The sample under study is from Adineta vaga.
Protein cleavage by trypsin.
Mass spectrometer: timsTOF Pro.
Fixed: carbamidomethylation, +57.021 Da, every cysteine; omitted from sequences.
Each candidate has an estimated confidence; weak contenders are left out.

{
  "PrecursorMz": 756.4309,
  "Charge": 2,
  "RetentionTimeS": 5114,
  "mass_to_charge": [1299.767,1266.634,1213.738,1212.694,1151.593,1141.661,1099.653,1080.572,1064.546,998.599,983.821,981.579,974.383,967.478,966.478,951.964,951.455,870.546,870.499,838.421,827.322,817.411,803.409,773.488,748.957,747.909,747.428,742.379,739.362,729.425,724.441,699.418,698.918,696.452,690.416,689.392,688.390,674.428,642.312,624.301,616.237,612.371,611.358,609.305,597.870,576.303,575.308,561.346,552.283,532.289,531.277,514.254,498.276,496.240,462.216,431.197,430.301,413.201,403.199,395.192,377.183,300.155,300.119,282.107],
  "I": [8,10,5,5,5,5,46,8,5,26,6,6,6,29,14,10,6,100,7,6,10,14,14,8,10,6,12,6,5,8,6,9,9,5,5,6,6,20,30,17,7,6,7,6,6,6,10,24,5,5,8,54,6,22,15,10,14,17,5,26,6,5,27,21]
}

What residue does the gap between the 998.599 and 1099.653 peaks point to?
The two peaks differ by 101.054; this matches threonine (T), residue mass 101.048.

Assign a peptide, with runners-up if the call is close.
#1 DPSLTQPVIMGLLK [99%]

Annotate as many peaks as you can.
y4 = 430.30, y5 = 561.35, y6 = 674.43, y7 = 773.49, y8 = 870.55, y9 = 998.60, y10 = 1099.65, y12 = 1299.77, y13 2+ = 698.92, b3 = 300.12, b4 = 413.20, b5 = 514.25, b6 = 642.31, b7 = 739.36, b8 = 838.42, y9-NH3 = 981.58, y11-H2O 2+ = 597.87, b3-H2O = 282.11, b4-H2O = 395.19, b5-H2O = 496.24, b6-H2O = 624.30, b10-H2O = 1064.55, p-H2O 2+ = 747.43, p-NH3 2+ = 747.91, int(PVIMG) = 498.28, int(PVIMGL) = 611.36, y13 2+ M+1 = 699.42
Likely also present: IMDAIYDLLGEEK, 2+, precursor 755.38. Ions: b4 = 431.20, y4 = 462.22, y6 = 688.39, y7 = 803.41, y8 = 966.48